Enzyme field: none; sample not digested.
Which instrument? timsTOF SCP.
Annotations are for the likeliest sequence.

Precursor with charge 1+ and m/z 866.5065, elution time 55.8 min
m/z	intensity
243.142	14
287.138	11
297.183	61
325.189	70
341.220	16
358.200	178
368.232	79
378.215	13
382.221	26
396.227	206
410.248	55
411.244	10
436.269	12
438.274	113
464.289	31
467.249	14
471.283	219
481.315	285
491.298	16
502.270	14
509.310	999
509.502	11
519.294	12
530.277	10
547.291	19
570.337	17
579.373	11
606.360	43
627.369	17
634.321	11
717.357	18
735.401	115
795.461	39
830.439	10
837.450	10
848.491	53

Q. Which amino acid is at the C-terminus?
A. Leucine or isoleucine, written L/I.

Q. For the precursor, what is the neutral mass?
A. Taking the proton mass 1.00728 off the m/z and then multiplying by 1 gives 865.499 Da.

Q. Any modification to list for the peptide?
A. Modifications to report: none.

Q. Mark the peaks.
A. 358.200 is y3, 471.283 is y4, 570.337 is y5, 627.369 is y6, 795.461 is y8, 396.227 is b5, 509.310 is b6, 606.360 is b7, 735.401 is b8, 378.215 is b5-H2O, 491.298 is b6-H2O, 368.232 is a5, 481.315 is a6, 848.491 is prec-H2O, 325.189 is internal PAGV, 341.220 is internal AGVL, 438.274 is internal PAGVL

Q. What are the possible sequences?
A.
- APAGVLPEL (prob. 99%)

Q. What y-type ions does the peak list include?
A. y3, y4, y5, y6 and y8.

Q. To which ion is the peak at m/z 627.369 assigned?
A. At m/z 627.369: y6, corresponding to the last 6 residues (GVLPEL), charge 1+.

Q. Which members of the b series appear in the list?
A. b5, b6, b7 and b8.

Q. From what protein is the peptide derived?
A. Zinc finger and SCAN domain-containing protein 18 (ZSCAN18, Q8TBC5), residues 296 to 304.